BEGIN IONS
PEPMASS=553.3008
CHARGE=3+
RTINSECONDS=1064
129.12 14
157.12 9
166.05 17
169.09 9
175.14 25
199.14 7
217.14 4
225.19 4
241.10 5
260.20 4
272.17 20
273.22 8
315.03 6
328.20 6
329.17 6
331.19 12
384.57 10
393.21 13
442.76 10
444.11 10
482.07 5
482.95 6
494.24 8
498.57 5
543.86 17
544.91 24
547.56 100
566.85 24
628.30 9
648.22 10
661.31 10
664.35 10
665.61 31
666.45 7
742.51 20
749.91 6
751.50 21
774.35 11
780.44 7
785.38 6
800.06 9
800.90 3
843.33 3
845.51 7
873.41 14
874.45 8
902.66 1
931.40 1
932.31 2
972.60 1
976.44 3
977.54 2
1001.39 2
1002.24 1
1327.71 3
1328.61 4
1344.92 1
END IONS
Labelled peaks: y1 +R at 175.14; y2 +R at 331.19; y2++ at 166.05; y5 +TSE at 648.22; y6 +H at 785.38; y6++ at 393.21; y7++ +V at 442.76; y13++ at 751.50; b6 at 661.31; b7 +L at 774.35; b8 +V at 873.41; b12 at 1327.71; b12++ at 664.35; y1-H2O at 157.12; a1 at 129.12; b13++ or y13-H2O++ at 742.51; b8 iso1 at 874.45
Proposed peptides:
1. RFSNVGLVHTSERR	0.99
Mods: none
Monoisotopic mass: 1656.8808 Da
Intensity explained: 35%
Taxon: Mus musculus
Observed mass: 1656.881 Da
Order taken from the database: F2-G6, T10-E12

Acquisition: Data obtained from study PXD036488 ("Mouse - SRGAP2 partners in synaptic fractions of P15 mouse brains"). In terms of species, the sample is from Mus musculus. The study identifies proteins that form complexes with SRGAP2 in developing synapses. Conditions of this sample: strain: Swiss; material: brain synaptic membrane fraction; time: postnatal day 15; extract: co-immunoprecipitation, on-bead tryptic digest. Peptides were produced with trypsin as the protease. The spectra come from Orbitrap Fusion, and fragmentation was by HCD. Fragment m/z values are accurate only to about 0.5.